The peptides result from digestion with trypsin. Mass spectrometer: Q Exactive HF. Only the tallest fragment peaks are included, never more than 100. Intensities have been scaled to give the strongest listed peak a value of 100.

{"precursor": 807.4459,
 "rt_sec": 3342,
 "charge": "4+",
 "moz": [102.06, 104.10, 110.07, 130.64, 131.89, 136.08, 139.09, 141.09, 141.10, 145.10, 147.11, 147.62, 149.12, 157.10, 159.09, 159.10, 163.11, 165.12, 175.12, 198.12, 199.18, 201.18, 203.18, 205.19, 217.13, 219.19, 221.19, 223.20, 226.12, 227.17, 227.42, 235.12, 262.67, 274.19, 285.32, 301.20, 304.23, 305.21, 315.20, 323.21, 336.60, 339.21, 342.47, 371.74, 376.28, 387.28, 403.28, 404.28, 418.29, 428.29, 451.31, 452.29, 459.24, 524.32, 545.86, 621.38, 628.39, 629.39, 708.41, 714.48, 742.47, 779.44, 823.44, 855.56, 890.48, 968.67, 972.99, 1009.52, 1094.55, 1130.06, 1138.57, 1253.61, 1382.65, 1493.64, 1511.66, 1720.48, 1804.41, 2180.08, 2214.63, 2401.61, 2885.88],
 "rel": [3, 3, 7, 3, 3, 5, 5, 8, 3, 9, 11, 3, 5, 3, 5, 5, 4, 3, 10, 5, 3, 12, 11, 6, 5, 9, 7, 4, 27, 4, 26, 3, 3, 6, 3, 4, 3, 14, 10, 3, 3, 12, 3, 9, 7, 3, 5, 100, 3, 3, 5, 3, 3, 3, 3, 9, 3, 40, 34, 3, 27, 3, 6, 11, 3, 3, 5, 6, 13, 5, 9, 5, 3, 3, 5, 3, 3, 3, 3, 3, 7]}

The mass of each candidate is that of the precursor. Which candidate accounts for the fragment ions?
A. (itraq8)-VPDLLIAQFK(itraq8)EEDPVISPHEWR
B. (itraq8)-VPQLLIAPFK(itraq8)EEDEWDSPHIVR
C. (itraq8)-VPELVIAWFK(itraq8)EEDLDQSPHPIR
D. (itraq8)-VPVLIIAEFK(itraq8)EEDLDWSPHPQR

B, namely (itraq8)-VPQLLIAPFK(itraq8)EEDEWDSPHIVR.

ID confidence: near certain
What each peak is:
y1: 175.12
y2: 274.19
y3: 387.28
y4: 524.32
y4²⁺: 262.67
y5: 621.38
y6: 708.41
y7: 823.44
y8: 1009.52
y9: 1138.57
y10: 1253.61
y11: 1382.65
y12: 1511.66
y15²⁺: 1094.55
y16²⁺: 1130.06
b1: 404.28
b3: 629.39
b4: 742.47
b5: 855.56
y12-H2O: 1493.64
a1: 376.28
a4: 714.48
internal PQ-CO: 198.12
internal LL-CO: 199.18
internal PQ: 226.12
internal LL: 227.17
internal PH: 235.12
internal PQLL: 452.29
imm E: 102.06
imm H: 110.07
imm W: 159.09